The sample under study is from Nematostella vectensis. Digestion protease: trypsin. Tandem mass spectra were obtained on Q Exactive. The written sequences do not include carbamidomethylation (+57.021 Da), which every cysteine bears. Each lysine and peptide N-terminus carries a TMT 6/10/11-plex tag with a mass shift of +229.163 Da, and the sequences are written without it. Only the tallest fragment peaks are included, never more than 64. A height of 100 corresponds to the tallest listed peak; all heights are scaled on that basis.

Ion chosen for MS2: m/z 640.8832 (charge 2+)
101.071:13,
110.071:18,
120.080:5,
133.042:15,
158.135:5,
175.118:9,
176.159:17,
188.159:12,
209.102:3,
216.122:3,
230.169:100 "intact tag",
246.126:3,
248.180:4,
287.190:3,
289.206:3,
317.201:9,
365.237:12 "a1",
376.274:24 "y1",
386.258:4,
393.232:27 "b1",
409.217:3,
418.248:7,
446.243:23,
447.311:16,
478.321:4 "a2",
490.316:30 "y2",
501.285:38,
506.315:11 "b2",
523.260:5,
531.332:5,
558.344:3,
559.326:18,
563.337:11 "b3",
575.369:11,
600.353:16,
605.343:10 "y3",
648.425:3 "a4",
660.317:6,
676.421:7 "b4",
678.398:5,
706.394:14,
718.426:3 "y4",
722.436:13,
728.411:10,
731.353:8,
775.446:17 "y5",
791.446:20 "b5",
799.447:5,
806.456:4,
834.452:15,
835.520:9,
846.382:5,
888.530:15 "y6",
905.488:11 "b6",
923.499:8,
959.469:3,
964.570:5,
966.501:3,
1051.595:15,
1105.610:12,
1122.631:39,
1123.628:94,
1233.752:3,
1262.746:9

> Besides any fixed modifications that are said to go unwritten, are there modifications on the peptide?
Modifications to report: none.

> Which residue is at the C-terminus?
K = lysine.

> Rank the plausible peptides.
YLGIDNK
Confidence: fairly confident, 90%
Competing matches: none

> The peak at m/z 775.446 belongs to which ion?
Ion: y5. m/z: 775.446. Corresponds to the last 5 residues (GIDNK), charge 1+.

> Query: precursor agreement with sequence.
Theoretical m/z 640.8844; mass error -1.8 ppm.

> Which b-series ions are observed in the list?
b1, b2, b3, b4, b5 and b6.